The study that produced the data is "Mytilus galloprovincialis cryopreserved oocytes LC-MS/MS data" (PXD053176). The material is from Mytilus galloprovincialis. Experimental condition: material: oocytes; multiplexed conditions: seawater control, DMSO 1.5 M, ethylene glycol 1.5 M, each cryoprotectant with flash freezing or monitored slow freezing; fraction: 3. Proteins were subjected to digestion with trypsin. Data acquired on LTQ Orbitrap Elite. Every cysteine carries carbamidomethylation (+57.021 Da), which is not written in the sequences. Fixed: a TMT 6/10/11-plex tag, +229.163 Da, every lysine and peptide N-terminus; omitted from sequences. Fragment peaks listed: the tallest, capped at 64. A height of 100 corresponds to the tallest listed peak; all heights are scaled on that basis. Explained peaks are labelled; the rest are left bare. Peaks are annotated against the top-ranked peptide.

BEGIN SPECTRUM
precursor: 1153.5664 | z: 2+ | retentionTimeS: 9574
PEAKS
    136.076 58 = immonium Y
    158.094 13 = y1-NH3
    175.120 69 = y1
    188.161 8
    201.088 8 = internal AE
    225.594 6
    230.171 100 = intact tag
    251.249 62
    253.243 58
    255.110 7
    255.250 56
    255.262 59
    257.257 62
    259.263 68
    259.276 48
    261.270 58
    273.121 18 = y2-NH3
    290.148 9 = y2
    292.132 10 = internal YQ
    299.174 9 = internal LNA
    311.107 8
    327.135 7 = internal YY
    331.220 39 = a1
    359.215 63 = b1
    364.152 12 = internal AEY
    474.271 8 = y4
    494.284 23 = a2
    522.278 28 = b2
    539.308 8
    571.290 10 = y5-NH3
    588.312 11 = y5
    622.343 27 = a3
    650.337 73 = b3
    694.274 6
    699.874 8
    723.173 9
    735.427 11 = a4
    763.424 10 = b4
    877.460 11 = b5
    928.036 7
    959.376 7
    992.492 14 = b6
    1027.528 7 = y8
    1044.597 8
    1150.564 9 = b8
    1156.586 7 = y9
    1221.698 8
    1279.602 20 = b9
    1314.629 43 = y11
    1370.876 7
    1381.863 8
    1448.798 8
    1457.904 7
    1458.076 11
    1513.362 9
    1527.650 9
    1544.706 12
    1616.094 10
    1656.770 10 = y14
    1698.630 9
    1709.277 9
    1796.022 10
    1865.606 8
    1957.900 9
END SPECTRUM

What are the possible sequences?
EYQLNDSAEYYLNALDR 90%

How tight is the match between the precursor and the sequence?
The calculated m/z is 1153.5605, so the error is +5.1 ppm.

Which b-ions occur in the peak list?
b1, b2, b3, b4, b5, b6, b8 and b9.